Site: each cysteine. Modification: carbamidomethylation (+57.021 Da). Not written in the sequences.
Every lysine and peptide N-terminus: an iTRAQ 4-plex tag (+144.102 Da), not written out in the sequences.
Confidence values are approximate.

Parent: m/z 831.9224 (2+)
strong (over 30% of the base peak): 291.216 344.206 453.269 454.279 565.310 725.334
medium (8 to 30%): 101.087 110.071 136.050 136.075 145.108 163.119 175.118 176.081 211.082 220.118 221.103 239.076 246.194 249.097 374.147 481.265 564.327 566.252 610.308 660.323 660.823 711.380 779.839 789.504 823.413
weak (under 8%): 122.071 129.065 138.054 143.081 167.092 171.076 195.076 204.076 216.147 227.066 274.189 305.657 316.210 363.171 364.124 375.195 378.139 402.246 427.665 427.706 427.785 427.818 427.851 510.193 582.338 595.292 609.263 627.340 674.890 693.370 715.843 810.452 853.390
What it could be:
* AQHEDQVEQYK (prob. 0.99)
Molecular formula: C66[13C]6H111N19[15N]2O24
Precursor error: +3.0 ppm
Matched intensity: 65%
Peak labels: 291.216 y1 +K, 454.279 y2 +Y, 582.338 y3 +Q, 711.380 y4 +E, 810.452 y5 +V, 660.323 y9^2+, 216.147 b1 +A, 344.206 b2 +Q, 481.265 b3 +H, 610.308 b4 +E, 725.334 b5 +D, 363.171 b5^2+, 853.390 b6 +Q, 274.189 y1-NH3, 564.327 y3-H2O, 565.310 y3-NH3, 693.370 y4-H2O, 715.843 y10-NH3^2+, 316.210 a2, 453.269 a3, 823.413 prec-NH3^2+, 510.193 int QHED, 110.071 H immonium, 136.075 Y immonium, 145.108 tag ion, 660.823 y9^2+ iso1

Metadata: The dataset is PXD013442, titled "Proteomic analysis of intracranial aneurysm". In terms of species, the sample is from Homo sapiens. The study examines the proteomic basis of intracranial aneurysm formation, rupture and subsequent cerebral vasospasm. Pooled brain vessel tissue and serum from three patient subgroups with intracranial aneurysm and a control group without cerebrovascular disorder were compared by iTRAQ labelling, with each run holding all four groups. Sample conditions: material: brain vessel tissue; groups in itraq mix: control and three intracranial aneurysm subgroups (pooled). Cleavage enzyme: trypsin. MS/MS on LTQ Orbitrap, fragmentation by HCD.